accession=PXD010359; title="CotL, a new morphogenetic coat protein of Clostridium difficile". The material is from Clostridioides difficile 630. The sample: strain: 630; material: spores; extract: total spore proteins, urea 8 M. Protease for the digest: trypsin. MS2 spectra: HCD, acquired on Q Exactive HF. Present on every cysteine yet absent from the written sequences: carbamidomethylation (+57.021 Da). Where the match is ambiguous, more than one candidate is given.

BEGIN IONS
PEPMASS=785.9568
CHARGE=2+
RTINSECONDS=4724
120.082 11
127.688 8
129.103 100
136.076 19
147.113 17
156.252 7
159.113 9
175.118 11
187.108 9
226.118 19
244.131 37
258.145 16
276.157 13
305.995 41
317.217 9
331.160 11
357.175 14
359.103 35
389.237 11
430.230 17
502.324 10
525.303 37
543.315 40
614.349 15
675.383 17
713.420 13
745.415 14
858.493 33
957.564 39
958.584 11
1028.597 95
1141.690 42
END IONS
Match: VSDKLAVINELLEK (prob. 99%)
Mods: none
Mass error: +0.8 ppm
Bond coverage: 10 of 13
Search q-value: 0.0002
Species: Clostridioides difficile
Measured neutral mass: 1569.899 Da
Ion assignments: 129.103 is y1-H2O; 147.113 is y1; 159.113 is a2; 187.108 is b2; 244.131 is DK internal; 258.145 is y2-H2O; 276.157 is y2; 331.160 is SDK internal; 357.175 is INE internal; 389.237 is y3; 430.230 is b4; 502.324 is y4; 525.303 is b5-H2O; 543.315 is b5; 614.349 is b6; 713.420 is b7; 745.415 is y6; 858.493 is y7; 957.564 is y8; 1028.597 is y9; 1141.690 is y10